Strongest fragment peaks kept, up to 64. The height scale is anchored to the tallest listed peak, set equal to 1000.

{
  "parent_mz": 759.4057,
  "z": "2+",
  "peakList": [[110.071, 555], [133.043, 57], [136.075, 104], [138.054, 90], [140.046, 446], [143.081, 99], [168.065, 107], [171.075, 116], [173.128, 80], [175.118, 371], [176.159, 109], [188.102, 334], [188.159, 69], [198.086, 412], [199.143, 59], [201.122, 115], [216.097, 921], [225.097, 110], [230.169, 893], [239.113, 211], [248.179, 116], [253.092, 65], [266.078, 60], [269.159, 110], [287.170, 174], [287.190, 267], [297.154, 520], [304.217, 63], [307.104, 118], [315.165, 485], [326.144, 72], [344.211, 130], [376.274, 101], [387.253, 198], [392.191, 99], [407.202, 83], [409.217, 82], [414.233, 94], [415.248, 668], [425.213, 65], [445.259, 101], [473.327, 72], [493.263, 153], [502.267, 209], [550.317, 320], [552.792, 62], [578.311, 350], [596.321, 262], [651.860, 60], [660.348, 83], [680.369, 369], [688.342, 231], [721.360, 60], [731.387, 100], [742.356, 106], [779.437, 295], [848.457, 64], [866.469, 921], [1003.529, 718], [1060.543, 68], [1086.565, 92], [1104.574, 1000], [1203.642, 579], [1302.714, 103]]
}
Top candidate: NTVVTHSVGTIYAR
Certainty: 99%
Other contenders: nothing close
PTMs: none; Elemental formula: C66H108N20O21; Monoisotopic mass: 1516.7998 Da; Mass error: -1.9 ppm; Explained intensity: 63%; Bond coverage: 9 of 13; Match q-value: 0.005; Organism: Nematostella vectensis; Precursor neutral mass: 1516.797 Da; Stretches of unproven order: N1-T2, G9-I11, Y12-A13
Assigned peaks: 175.118 [y1], 409.217 [y3], 680.369 [y6], 779.437 [y7], 866.469 [y8], 1003.529 [y9], 502.267 [y9++], 1104.574 [y10], 552.792 [y10++], 1203.642 [y11], 1302.714 [y12], 651.860 [y12++], 216.097 [b2], 315.165 [b3], 414.233 [b4], 392.191 [y3-NH3], 848.457 [y8-H2O], 493.263 [y9-H2O++], 1086.565 [y10-H2O], 198.086 [b2-H2O], 297.154 [b3-H2O], 721.360 [b7-H2O], 188.102 [a2], 287.170 [a3], 173.128 [TV-CO internal], 199.143 [VV internal], 201.122 [TV internal], 225.097 [HS internal], 239.113 [TH internal], 326.144 [THS internal], 425.213 [VTHS internal], 110.071 [imm(H)], 136.075 [imm(Y)]

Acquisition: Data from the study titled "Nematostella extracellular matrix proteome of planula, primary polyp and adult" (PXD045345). The sample was prepared from Nematostella vectensis. Experimental condition: material: decellularized mesoglea (extracellular matrix). Protease for the digest: trypsin. Instrument of acquisition: Q Exactive.